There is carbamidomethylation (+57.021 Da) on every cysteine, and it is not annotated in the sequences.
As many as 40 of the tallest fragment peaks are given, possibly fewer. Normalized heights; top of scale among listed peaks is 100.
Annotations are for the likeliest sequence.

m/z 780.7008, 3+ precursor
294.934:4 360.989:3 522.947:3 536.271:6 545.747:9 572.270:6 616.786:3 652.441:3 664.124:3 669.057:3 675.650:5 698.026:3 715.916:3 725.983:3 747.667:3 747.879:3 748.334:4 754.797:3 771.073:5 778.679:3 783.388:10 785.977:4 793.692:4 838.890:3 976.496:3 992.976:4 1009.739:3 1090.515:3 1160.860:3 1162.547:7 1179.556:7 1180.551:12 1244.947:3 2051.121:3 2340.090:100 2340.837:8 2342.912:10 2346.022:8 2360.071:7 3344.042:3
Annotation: 536.271 -> y4, 545.747 -> b9 2+, 572.270 -> b10-H2O 2+, 616.786 -> b11 2+, 838.890 -> b14 2+, 1090.515 -> b9, 1162.547 -> y9-NH3, 1179.556 -> y9, 2340.090 -> parent
Assignment: KLGEM[+15.9949]WNNTAADDK[+86.0368]QPYEK, 0.35
Neutral mass: 2339.081 Da

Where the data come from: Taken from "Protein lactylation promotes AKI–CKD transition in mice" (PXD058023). Taxon: Mus musculus. Experimental condition: material: kidney. The protease here was trypsin. The spectra were recorded on timsTOF Pro. Charge deconvolution was applied to those fragments whose charge was readable.